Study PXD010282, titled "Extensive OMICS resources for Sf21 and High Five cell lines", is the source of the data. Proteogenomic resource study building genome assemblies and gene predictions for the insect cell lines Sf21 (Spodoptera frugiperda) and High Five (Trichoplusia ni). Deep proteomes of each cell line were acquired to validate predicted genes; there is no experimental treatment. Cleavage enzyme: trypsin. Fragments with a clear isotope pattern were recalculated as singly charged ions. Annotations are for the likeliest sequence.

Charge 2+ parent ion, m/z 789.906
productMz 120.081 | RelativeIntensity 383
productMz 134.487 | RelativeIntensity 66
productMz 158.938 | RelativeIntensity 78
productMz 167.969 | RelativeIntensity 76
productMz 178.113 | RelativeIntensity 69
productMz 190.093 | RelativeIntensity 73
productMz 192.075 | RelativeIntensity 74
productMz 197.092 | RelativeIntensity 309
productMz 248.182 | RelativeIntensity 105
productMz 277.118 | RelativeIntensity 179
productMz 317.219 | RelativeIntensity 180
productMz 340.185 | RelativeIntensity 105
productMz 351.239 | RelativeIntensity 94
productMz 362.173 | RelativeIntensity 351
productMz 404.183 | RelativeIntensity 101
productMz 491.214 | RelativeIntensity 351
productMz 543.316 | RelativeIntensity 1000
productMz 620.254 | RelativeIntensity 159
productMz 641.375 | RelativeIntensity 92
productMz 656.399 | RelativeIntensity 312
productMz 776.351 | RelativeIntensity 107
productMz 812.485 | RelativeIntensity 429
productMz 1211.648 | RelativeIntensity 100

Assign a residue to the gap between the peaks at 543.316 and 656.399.
The step is 113.083; leucine or isoleucine (L/I) has residue mass 113.084 and matches it.

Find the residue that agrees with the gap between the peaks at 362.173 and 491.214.
Observed difference: 129.041. Matching residue: glutamate (E). Residue mass: 129.043.

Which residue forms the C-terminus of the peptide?
That is lysine (K).

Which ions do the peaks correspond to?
{"y3 +LGK": 317.219, "y5 +PE": 543.316, "y6 +L": 656.399, "y8 +GV": 812.485, "b3 +[Acetyl]-TAF": 362.173, "b4 +E": 491.214, "b5 +E": 620.254, "b2-H2O": 197.092, "internal FE": 277.118, "internal LPE": 340.185, "imm. F": 120.081}

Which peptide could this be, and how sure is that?
#1 [Acetyl]-TAFEEFGVLPELGK | 0.99